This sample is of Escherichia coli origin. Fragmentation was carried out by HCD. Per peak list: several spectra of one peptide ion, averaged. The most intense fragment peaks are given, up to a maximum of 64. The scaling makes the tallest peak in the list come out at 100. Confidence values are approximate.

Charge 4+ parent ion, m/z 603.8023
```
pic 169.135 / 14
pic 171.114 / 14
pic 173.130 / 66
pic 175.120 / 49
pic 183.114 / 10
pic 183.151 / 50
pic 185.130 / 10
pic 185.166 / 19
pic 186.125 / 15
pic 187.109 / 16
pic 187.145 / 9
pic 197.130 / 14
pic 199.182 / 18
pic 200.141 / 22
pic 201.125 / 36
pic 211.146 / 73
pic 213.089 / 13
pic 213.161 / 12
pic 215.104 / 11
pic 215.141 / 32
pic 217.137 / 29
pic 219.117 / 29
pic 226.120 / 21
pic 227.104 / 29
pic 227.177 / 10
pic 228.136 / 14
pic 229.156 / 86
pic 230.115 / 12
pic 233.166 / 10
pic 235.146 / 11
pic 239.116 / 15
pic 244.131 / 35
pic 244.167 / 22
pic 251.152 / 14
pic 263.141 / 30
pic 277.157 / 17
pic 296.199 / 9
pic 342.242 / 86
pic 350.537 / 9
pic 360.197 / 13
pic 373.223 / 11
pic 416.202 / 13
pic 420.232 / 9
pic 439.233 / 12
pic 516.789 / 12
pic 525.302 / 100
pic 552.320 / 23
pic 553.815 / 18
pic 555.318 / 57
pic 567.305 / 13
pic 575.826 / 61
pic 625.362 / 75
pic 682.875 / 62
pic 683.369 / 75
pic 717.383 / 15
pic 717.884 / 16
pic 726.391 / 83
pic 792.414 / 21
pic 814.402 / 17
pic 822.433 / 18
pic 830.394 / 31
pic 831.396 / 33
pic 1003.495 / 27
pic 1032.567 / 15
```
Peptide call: SLTHLMMM[+15.9949]SDVTPIYFRPTR
Confidence: weak, 60%
Alternatives: SLTHLMM[+15.9949]MSDVTPIYFRPTR (very weak, 35%)
The peaks do not settle the modification site.
Protein: Inducible lysine decarboxylase (cadA, P0A9H3)
Location: 247-266
Protein's organism: Escherichia coli
Peak annotations (first sequence):
ion	m/z
y1 +R	175.120
y3 +PT	373.223
y6++ +YFR	420.232
y8++ +PI	525.302
y8+++	350.537
y9++ +T	575.826
y10++ +V	625.362
y11++ +D	682.875
y12++ +S	726.391
b2 +SL	201.125
b4 +TH	439.233
b5 +L	552.320
b7 +MM	814.402
y6-NH3	822.433
y8-NH3	1032.567
y8-NH3++	516.789
y12-H2O++	717.383
y12-NH3++	717.884
b2-H2O	183.114
a2	173.130
PI-CO internal	183.151
DV-CO internal	187.109
LT-CO internal	187.145
LT-H2O internal	197.130
PI internal	211.146
DV internal	215.104
LT internal	215.141
TH internal	239.116
HL internal	251.152
IY internal	277.157
y11++ isotope	683.369